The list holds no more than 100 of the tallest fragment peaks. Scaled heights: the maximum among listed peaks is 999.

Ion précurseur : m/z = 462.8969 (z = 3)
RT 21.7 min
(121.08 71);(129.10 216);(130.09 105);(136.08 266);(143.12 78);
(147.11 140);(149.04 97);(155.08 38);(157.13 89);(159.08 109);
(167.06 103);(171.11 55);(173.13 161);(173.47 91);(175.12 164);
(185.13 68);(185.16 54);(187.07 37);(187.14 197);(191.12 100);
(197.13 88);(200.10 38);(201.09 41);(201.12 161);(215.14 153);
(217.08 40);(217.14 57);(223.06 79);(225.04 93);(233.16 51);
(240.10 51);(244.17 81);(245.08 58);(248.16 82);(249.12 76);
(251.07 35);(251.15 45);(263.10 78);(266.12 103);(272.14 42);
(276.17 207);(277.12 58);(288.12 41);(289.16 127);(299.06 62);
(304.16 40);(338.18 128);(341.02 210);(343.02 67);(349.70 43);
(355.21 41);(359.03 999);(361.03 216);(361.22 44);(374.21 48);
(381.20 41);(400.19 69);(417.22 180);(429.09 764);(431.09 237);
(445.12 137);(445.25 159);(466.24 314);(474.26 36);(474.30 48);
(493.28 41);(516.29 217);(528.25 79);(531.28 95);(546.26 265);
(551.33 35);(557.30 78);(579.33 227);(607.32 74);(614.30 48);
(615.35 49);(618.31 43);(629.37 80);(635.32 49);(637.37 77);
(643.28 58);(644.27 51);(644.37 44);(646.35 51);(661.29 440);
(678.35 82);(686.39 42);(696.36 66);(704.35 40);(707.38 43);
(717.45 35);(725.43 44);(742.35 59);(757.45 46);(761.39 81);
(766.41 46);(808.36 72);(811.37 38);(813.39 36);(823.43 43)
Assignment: SIHQIFDEQNR
Certainty: 99%
Mods: none
Chemical formula: C59H91N19O20
Calculated mass: 1385.6688 Da
Error: +0.1 ppm
Intensity explained: 24%
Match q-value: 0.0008
Residues whose order the peaks leave open: S1-I2
Fragment assignments:
175.12 → y1
289.16 → y2
417.22 → y3
546.26 → y4
661.29 → y5
808.36 → y6
201.12 → b2
338.18 → b3
466.24 → b4
579.33 → b5
272.14 → y2-NH3
400.19 → y3-NH3
528.25 → y4-H2O
643.28 → y5-H2O
644.27 → y5-NH3
173.13 → a2
551.33 → a5

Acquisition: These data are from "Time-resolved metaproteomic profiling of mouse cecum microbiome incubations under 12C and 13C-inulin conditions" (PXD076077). The digestion used trypsin. MS instrument: Orbitrap Fusion | fragmentation: HCD.